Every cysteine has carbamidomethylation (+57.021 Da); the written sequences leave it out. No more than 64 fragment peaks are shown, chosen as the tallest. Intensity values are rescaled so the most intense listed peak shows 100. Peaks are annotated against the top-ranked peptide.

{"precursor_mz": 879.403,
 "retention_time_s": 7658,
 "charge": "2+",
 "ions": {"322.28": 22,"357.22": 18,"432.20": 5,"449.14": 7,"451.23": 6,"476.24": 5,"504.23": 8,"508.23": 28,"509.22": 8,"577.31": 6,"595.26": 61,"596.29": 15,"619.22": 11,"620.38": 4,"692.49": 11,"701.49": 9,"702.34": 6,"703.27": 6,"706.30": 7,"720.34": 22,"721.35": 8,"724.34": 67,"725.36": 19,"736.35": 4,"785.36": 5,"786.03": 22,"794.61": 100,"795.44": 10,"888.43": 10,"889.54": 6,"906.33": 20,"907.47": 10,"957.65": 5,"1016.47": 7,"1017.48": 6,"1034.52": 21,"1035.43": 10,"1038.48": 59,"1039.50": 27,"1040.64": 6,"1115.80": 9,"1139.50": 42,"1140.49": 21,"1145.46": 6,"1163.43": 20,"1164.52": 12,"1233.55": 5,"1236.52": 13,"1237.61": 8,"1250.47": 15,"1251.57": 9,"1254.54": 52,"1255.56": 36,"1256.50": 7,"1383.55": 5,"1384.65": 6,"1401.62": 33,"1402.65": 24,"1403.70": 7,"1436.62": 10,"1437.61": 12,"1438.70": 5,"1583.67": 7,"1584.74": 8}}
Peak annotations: 794.61 = y12^2; 724.34 = y6; 595.26 = y5; 1038.48 = y8; 1254.54 = y10; 1139.50 = y9; 1255.56 = y10 isotope; 1401.62 = y11; 508.23 = y4; 1039.50 = y8 isotope; 1402.65 = y11 isotope; 322.28 = y2; 720.34 = b6; 1034.52 = b8; 1140.49 = y9 isotope; 1163.43 = b9; 906.33 = b7; 725.36 = y6 isotope; 357.22 = b3; 596.29 = y5 isotope; 1250.47 = b10; 1236.52 = y10-H2O; 1164.52 = b9 isotope; 692.49 = y11-H2O^2 or a6; 619.22 = b5; 907.47 = b7 isotope; 1035.43 = b8 isotope; 888.43 = b7-H2O; 1436.62 = b12; 701.49 = y11^2; 1251.57 = b10 isotope; 504.23 = b4; 721.35 = b6 isotope; 1584.74 = b13 isotope; 509.22 = y4 isotope; 1016.47 = b8-H2O; 706.30 = y6-H2O; 1583.67 = b13; 1145.46 = b9-H2O; 577.31 = y5-H2O; 1384.65 = y11-NH3; 451.23 = y3; 889.54 = b7-H2O isotope; 476.24 = a4; 1233.55 = b10-NH3; 785.36 = y12-H2O^2; 1383.55 = y11-H2O; 620.38 = b5 isotope
Peptide call: GLWFDTWQESGEFR, 0.99
Modifications: none
Chemical formula: C82H108N20O24
Monoisotopic mass: 1756.7845 Da
Intensity explained: 88%
Bonds covered: 12 of 13
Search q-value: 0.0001
Measured neutral mass: 1756.791 Da

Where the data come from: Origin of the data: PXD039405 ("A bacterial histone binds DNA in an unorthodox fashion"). Digestion: trypsin. Fragment ions were generated by CID. The fragment scans are low resolution (about ±0.5 m/z).